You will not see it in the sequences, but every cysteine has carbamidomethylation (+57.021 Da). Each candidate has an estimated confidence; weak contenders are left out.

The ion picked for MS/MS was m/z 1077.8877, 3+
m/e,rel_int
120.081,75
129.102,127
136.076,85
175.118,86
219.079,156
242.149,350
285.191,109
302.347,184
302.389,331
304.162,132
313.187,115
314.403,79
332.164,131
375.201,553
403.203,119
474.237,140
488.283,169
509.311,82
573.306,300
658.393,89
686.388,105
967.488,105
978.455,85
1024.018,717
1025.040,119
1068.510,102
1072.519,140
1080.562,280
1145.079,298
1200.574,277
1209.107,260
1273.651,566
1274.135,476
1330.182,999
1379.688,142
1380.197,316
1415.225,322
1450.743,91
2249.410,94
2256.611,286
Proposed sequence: AM[+15.9949]LAAVLEQELPALAENLHQEQKQEQGAR (confidence 90%)
Modified residues: oxidation on M2
Chemical formula: C137H227N41O47S
Calculated mass: 3230.6354 Da
Bonds covered: 11 of 28
Protein match: Mitogen-activated protein kinase kinase kinase 6 (MAP3K6, O95382)
Location: 1002-1030
Protein's organism: Homo sapiens
Observed mass: 3230.641 Da
What each peak is: 175.118: y1 | 219.079: b2 | 242.149: internal AAV | 332.164: b3 | 403.203: b4 | 474.237: b5 | 573.306: b6 | 658.393: a7 | 686.388: b7 | 1024.018: y18^2 | 1072.519: b10 | 1080.562: y19^2 | 1145.079: y20^2 | 1209.107: y21^2 | 1330.182: y23^2 | 1379.688: y24^2 | 1380.197: y24^2+i | 1415.225: y25^2 | 1450.743: y26^2

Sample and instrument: The sample under study is from Homo sapiens. Recorded for this sample: material: cultured breast cancer cells. The peptides result from digestion with trypsin. Fragmentation was done with HCD.